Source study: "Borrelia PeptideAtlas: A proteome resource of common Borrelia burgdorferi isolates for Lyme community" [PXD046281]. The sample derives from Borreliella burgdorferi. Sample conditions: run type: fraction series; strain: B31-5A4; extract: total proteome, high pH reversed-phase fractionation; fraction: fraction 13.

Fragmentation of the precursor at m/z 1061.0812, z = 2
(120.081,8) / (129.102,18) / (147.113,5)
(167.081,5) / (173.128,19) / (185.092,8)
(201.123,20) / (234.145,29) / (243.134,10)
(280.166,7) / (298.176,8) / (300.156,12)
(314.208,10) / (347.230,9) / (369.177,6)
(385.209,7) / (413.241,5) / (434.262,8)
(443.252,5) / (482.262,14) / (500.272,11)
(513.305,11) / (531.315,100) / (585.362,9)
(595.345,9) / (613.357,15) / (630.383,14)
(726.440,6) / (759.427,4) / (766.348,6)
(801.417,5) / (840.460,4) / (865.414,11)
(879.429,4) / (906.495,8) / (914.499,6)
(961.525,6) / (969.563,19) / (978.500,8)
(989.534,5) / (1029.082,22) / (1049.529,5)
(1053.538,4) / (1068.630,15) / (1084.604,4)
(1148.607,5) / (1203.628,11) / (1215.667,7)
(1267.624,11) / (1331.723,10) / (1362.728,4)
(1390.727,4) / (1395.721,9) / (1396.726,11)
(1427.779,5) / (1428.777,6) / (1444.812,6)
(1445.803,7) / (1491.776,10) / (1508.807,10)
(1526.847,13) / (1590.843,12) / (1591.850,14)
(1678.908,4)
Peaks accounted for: y1+ +K (147.113), y2+ +S (234.145), y3+ +I (347.230), y4+ +S (434.262), y5+ +P (531.315), y6+ +V (630.383), y7+ +E (759.427), y8+ +F (906.495), y9+ +M(+15.99) (1053.538), y11+ +DV (1267.624), y12+ +K (1395.721), y13+ +L (1508.807), y15+ +GL (1678.908), b2+ +SI (201.123), b3+ +L (314.208), b4+ +E (443.252), b5+ +G (500.272), b6+ +L (613.357), b7+ +L (726.440), b9+ +KD (969.563), b10+ +V (1068.630), b11+ +M(+15.99) (1215.667), b12+ +F (1362.728), b13+ +E (1491.776), b14+ +V (1590.843), y1-H2O+ (129.102), y5-H2O+ (513.305), y9-CH4SO+ (989.534), y11-CH4SO+ (1203.628), y12-CH4SO+ (1331.723), y13-CH4SO+ (1444.812), b5-H2O+ (482.262), b6-H2O+ (595.345), b13-CH4SO+ (1427.779), b14-CH4SO+ (1526.847), a2+ (173.128), a6+ (585.362), precursor-CH4SO++ (1029.082), int PS-H2O (167.081), int PS (185.092), int LE (243.134), int PSI-H2O (280.166), int PSI (298.176), int LEG (300.156), int PSIS (385.209), int ILEG (413.241), imm(F) (120.081), y12+ M+1 (1396.726), b13-CH4SO+ M+1 (1428.777), y13-CH4SO+ M+1 (1445.803), b14+ M+1 (1591.850)
Sequence: SILEGLLKDVM(+15.99)FEVPSISK (0.99)
PTMs: oxidation on M11
Chemical formula: C96H161N21O30S
Calculated monoisotopic mass: 2120.1439 Da
Precursor error: +1.9 ppm
Residues the ladder does not order: S1-I2